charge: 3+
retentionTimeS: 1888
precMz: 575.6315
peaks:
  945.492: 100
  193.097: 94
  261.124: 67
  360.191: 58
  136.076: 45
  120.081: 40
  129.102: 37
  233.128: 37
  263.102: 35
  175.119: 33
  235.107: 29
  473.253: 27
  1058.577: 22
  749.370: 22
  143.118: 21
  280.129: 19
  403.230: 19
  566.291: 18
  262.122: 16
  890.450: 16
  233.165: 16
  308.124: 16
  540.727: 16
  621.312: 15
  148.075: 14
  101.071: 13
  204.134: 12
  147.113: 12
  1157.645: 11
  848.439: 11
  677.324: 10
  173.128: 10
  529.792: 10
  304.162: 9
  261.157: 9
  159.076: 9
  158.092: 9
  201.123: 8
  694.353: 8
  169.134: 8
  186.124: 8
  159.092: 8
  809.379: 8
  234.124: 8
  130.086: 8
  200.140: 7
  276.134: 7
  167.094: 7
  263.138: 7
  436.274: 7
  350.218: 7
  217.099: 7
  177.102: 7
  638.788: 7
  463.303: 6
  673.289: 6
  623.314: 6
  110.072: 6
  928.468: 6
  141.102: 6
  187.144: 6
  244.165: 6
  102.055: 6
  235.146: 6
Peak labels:
  945.492 y8
  193.097 a1
  360.191 internal PYV
  136.076 imm Y
  175.119 y1
  473.253 y8^2
  1058.577 y9
  749.370 y6
  280.129 a2
  308.124 b2
  621.312 y5
  101.071 imm Q
  1157.645 y10
  848.439 y7
  529.792 y9^2
  158.092 y1-NH3
  928.468 y8-NH3
Likeliest peptide: (cam)-YSPYVLPVQC(cam)TGKR (likely)

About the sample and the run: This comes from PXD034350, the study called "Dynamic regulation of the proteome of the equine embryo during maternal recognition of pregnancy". The sample analysed here came from Equus caballus. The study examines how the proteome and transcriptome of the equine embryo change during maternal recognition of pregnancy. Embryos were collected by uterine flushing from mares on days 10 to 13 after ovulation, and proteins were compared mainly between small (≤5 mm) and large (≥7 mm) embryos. Recorded for this sample: material: embryo (conceptus). Digestion protease: trypsin. Tandem mass spectra were obtained on Q Exactive HF by means of HCD fragmentation.